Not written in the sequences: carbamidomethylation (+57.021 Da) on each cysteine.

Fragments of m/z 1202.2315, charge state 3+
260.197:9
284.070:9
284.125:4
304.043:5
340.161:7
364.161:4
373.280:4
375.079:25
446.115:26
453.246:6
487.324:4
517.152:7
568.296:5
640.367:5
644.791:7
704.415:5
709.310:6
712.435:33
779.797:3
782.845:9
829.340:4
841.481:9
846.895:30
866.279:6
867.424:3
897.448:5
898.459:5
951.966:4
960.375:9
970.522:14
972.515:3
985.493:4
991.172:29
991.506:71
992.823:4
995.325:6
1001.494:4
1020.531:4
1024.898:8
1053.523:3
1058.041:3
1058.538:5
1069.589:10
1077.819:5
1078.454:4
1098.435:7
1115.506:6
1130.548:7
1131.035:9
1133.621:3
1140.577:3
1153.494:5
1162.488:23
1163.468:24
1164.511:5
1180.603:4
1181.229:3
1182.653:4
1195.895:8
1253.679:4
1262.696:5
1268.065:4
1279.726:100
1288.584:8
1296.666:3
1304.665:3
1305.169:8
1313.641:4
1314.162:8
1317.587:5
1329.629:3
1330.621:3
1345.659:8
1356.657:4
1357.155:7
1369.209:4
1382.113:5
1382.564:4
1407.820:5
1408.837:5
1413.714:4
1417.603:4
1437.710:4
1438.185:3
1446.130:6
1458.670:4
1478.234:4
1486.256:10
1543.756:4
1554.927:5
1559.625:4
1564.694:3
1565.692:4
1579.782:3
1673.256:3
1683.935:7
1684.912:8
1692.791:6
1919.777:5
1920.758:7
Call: no peptide assigned
Observed mass: 3603.673 Da

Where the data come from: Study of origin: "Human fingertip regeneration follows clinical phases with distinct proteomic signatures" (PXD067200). Species sampled: Homo sapiens. The sample: material: wound fluid; clinical group: fingertip amputation wound; treatment: silicone finger cap. Cleavage enzyme: trypsin. MS instrument: Q Exactive HF.